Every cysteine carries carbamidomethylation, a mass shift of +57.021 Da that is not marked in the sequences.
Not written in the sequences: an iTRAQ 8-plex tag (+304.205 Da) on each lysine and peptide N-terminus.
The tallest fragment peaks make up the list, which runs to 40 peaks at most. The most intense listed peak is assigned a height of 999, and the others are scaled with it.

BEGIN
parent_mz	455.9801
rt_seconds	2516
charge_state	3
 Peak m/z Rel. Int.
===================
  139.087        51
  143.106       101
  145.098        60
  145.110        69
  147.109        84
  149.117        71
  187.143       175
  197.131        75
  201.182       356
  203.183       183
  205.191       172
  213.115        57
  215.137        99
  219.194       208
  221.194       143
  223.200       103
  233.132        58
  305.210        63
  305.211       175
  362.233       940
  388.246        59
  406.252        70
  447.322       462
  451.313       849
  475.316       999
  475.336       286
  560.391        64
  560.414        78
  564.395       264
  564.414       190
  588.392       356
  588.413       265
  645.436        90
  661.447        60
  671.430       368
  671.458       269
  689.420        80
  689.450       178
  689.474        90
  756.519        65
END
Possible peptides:
1. GLLTLLK [95%]
2. GLLTILK [5%]
These differ only by I and L, which have the same mass.
Calculated mass: 1364.9216 Da
Bond coverage: 6 of 6
Precursor neutral mass: 1364.918 Da
Residues the ladder does not order: none
What each peak is (best match): [(187.14, "internal LT-CO"), (215.14, "internal LT"), (305.21, "whole tag"), (362.23, "b1+"), (447.32, "a2+"), (451.31, "y1+"), (475.32, "b2+"), (560.41, "a3+"), (564.40, "y2+"), (588.39, "b3+"), (661.45, "a4+"), (671.43, "b4-H2O+"), (689.45, "b4+")]

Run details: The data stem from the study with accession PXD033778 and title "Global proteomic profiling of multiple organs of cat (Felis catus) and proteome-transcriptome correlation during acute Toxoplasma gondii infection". In terms of species, the sample is from Felis catus. Sample conditions: time: 7 days post-infection. Protein digestion was performed with trypsin. MS/MS acquired on TripleTOF 5600.